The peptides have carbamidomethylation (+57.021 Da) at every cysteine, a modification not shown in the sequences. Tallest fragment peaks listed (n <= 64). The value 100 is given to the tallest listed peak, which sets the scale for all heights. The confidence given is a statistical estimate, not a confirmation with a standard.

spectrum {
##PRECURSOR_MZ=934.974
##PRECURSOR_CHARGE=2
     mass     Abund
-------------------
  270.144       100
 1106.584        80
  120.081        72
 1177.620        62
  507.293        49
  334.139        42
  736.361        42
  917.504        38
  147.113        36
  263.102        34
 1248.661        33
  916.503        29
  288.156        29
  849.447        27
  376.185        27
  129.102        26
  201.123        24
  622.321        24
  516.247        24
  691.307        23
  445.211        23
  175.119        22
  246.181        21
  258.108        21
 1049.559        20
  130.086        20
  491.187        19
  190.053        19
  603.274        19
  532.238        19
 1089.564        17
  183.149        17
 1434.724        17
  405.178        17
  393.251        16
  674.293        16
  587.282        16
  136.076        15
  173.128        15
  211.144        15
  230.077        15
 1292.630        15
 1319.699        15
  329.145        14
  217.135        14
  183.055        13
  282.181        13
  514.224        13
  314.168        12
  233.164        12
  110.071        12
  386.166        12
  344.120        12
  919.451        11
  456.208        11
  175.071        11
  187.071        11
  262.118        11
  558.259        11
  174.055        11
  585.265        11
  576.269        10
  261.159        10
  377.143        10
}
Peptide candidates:
- SSIFDAAAGISLNDNFVK: 0.99
Calculated monoisotopic mass: 1867.9316 Da; Share of listed intensity explained: 72%; Backbone bonds with an ion: 15 of 17; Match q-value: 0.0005; Measured neutral mass: 1867.933 Da
Peak identities: 147.113 is y1; 246.181 is y2; 393.251 is y3; 507.293 is y4; 622.321 is y5; 736.361 is y6; 849.447 is y7; 1049.559 is y9; 1106.584 is y10; 1177.620 is y11; 1248.661 is y12; 1319.699 is y13; 1434.724 is y14; 175.071 is b2; 288.156 is b3; 129.102 is y1-H2O; 130.086 is y1-NH3; 919.451 is y8-NH3; 1089.564 is y10-NH3; 270.144 is b3-H2O; 532.238 is b5-H2O; 603.274 is b6-H2O; 173.128 is SI-CO internal; 187.071 is DA internal; 201.123 is SI internal; 230.077 is ND internal; 233.164 is IF-CO internal; 258.108 is DAA internal; 261.159 is IF internal; 262.118 is NF internal; 263.102 is FD internal; 329.145 is DAAA internal; 334.139 is FDA internal; 344.120 is NDN internal; 376.185 is IFD internal; 377.143 is DNF internal; 405.178 is FDAA internal; 491.187 is NDNF internal; 120.081 is imm. F

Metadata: Organisms in this study: Spodoptera frugiperda and Trichoplusia ni. Sample details: strain: Sf21; material: cells; extract: tryptic peptides, high pH reversed-phase prefractionated; method: MaxQuant Andromeda peak list, HCD FTMS. Proteins were digested with trypsin. Fragments with a clear isotope pattern were recalculated as singly charged ions.